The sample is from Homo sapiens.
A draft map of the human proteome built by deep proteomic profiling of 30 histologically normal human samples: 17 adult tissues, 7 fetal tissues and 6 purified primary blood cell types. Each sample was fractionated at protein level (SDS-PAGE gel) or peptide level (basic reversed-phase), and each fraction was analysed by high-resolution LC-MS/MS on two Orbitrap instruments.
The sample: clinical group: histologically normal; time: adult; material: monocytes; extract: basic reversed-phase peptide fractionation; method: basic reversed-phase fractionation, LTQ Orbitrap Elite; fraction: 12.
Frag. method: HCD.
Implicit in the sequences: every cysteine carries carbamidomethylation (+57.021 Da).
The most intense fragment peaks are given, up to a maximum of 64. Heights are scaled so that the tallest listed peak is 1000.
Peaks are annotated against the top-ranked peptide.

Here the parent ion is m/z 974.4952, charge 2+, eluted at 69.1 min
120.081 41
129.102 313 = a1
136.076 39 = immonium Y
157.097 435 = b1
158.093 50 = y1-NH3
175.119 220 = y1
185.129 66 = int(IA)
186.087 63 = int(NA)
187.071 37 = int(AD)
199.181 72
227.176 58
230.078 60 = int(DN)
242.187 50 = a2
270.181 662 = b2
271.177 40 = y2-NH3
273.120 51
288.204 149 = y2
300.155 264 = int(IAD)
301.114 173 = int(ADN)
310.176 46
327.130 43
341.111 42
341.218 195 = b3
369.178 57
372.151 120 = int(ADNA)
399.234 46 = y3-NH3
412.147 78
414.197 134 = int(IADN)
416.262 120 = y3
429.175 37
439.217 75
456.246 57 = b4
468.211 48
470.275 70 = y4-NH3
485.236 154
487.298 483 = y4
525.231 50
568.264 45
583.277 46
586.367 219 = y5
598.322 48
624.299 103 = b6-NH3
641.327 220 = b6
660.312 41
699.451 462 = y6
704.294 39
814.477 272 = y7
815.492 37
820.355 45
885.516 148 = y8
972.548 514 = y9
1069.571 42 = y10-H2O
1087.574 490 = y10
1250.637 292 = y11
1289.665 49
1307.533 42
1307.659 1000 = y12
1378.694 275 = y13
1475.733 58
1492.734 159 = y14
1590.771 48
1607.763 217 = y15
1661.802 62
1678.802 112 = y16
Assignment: (+43.01)-IIADNAGYDSADLVAQLR
Chance of being right: 99%
Could also be: nothing close
Formula: C83H134N24O30
Theoretical neutral mass: 1946.9698 Da
Share of listed intensity explained: 86%
Backbone bonds with an ion: 17 of 17
From protein: T-complex protein 1 subunit beta (CCT2, P78371)
Measured neutral mass: 1946.976 Da
Order taken from the database: none